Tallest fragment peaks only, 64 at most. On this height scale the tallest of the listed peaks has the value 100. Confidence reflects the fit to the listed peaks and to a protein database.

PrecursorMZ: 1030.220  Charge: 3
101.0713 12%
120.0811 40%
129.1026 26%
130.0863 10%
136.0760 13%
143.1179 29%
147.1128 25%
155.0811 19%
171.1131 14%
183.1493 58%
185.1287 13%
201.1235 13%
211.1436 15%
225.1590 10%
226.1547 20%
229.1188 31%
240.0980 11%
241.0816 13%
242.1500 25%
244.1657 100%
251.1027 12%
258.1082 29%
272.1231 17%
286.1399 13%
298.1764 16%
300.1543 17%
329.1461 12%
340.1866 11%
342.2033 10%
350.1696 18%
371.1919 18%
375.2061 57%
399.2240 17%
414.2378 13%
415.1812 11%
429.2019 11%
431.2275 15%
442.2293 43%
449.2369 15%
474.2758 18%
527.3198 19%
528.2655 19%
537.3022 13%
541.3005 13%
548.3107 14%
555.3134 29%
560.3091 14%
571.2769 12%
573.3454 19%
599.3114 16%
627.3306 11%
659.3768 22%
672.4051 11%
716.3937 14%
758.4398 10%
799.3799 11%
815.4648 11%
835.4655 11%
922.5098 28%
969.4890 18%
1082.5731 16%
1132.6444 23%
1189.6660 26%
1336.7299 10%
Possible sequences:
* GLIDGVVEADLVEALQEFGPISYVVVMPK at M+1, probability 0.90
Modified residues: none | Theoretical neutral mass: 3086.6250 Da | Matched intensity: 82% | Bond coverage: 15 of 28 | Protein's organism: Homo sapiens | Stretches of unproven order: G1-L2, I3-D4, G5-V6, V7-D10, V12-E17, P20-I21, S22-Y23
Fragment annotation:
101.0713 12% (imm. Q)
120.0811 40% (imm. F)
129.1026 26% (y1-H2O+)
130.0863 10% (y1-NH3+)
136.0760 13% (imm. Y)
143.1179 29% (a2+)
147.1128 25% (y1+)
155.0811 19% (internal GP)
171.1131 14% (b2+)
183.1493 58% (internal PI-CO)
185.1287 13% (internal AL)
201.1235 13% (internal IS)
211.1436 15% (internal PI)
225.1590 10% (none)
226.1547 20% (y2-H2O+)
229.1188 31% (internal ID)
240.0980 11% (internal QE-H2O)
241.0816 13% (none)
242.1500 25% (internal LQ)
244.1657 100% (y2+)
251.1027 12% (internal SY)
258.1082 29% (internal QE)
272.1231 17% (internal DGV)
286.1399 13% (internal IDG)
298.1764 16% (internal PIS)
300.1543 17% (internal VEA)
329.1461 12% (none)
340.1866 11% (none)
342.2033 10% (internal LID)
350.1696 18% (internal SYV)
371.1919 18% (internal LQE)
375.2061 57% (y3+)
399.2240 17% (b4+)
414.2378 13% (none)
415.1812 11% (internal VEAD)
429.2019 11% (none)
431.2275 15% (none)
442.2293 43% (internal EALQ)
449.2369 15% (internal SYVV)
474.2758 18% (y4+)
527.3198 19% (a6+)
528.2655 19% (none)
537.3022 13% (b6-H2O+)
541.3005 13% (none)
548.3107 14% (none)
555.3134 29% (b6+)
560.3091 14% (internal PISYV)
571.2769 12% (none)
573.3454 19% (y5+)
599.3114 16% (none)
627.3306 11% (none)
659.3768 22% (internal PISYVV)
672.4051 11% (y6+)
716.3937 14% (none)
758.4398 10% (none)
799.3799 11% (none)
815.4648 11% (none)
835.4655 11% (none)
922.5098 28% (y8+)
969.4890 18% (b10+)
1082.5731 16% (b11+)
1132.6444 23% (y10+)
1189.6660 26% (y11+)
1336.7299 10% (y12+)

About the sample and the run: This sample is of Homo sapiens origin. The sample: material: fibroblast cells; treatment: interleukin 1-beta; extract: nuclear protein fraction; method: data-dependent LC-MS/MS, Q Exactive, label-free. Peptides were generated by digestion with trypsin. These are HCD spectra.